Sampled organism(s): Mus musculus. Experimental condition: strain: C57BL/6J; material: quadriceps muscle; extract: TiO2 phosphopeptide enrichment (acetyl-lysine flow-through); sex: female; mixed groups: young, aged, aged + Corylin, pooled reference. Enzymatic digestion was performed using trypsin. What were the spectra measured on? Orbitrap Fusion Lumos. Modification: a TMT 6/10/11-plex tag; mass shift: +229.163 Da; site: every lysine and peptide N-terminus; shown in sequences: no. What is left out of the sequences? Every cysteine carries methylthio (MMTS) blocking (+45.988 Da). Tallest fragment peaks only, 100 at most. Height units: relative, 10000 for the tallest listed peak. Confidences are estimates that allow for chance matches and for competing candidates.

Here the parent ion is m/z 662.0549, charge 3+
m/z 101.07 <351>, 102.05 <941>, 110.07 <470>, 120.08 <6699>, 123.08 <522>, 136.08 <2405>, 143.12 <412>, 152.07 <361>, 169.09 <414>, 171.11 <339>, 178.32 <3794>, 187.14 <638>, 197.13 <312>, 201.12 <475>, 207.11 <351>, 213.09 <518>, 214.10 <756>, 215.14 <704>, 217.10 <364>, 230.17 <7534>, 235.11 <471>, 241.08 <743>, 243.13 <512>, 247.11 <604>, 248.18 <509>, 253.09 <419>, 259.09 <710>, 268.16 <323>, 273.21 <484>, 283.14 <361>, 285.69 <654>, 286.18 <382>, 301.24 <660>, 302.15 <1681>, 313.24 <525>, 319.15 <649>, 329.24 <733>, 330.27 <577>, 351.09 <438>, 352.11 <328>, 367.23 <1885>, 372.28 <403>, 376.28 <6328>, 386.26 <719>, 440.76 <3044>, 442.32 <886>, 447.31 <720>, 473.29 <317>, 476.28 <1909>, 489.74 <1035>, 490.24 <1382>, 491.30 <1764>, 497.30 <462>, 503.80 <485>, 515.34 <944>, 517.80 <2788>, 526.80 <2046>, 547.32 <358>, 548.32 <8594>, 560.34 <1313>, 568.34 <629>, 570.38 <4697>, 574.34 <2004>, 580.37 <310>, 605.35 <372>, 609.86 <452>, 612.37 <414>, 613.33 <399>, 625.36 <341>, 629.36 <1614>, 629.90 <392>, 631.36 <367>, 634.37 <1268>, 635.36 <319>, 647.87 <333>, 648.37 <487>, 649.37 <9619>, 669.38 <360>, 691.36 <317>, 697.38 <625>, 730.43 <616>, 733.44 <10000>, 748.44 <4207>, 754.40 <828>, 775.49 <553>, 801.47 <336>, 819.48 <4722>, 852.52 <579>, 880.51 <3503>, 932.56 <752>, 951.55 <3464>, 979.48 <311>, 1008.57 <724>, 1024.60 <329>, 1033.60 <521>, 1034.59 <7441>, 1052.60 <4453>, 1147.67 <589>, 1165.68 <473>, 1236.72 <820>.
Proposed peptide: VIQYFATIAVTGDK
Estimated confidence: near certain
Formula: C87[13C]8H152N18[15N]2O25
Calculated monoisotopic mass: 1983.1447 Da
Cleavages seen: 13 of 13
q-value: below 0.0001
Observed mass: 1983.143 Da
Order not shown by the fragments: none
Fragment ions: 101.07 = Imm-Q, 120.08 = Imm-F, 136.08 = Imm-Y, 143.12 = int AV-CO, 171.11 = int AV, 187.14 = int TI-CO, 197.13 = int TI-H2O, 201.12 = int VT, 215.14 = int TI, 230.17 = whole tag, 268.16 = int ATI-H2O, 286.18 = int ATI, 301.24 = a1, 329.24 = b1, 376.28 = y1, 442.32 = b2, 473.29 = y2-H2O, 491.30 = y2, 548.32 = y3, 570.38 = b3, 631.36 = y4-H2O, 649.37 = y4, 730.43 = y5-H2O, 733.44 = b4, 748.44 = y5, 801.47 = y6-H2O, 819.48 = y6, 852.52 = a5, 880.51 = b5, 932.56 = y7, 951.55 = b6, 1024.60 = a7, 1033.60 = y8, 1034.59 = b7-H2O, 1052.60 = b7, 1147.67 = b8-H2O, 1165.68 = b8, 1236.72 = b9